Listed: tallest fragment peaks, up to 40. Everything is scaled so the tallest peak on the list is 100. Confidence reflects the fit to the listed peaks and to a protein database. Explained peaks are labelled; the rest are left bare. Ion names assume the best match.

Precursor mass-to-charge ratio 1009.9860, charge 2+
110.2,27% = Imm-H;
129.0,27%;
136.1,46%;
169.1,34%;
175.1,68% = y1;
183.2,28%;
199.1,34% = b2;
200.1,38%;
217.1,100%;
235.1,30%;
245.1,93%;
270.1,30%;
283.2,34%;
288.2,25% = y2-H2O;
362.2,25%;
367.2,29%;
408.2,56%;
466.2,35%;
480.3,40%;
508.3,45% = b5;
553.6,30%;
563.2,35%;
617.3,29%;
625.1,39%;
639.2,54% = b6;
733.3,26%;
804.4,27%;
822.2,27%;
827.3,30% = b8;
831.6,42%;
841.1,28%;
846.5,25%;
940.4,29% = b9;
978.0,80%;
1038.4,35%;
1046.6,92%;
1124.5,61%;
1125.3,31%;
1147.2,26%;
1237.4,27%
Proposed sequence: VVGDHMGMLATVM[Oxidation]NGLAMR - tentative; alternatively VVGDHMGMLATVMNGLAM[Oxidation]R - tentative
Localization is not certain.
Neutral mass: 2017.957 Da

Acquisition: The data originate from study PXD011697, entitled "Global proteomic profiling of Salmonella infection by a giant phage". Organism of origin: Salmonella phage SPN3US. Recorded for this sample: material: cells; medium: M9CA medium with glucose. Protease used: trypsin. Note that the instrument was Orbitrap Fusion Lumos. Low-resolution MS/MS; allow 0.5 m/z on fragment masses.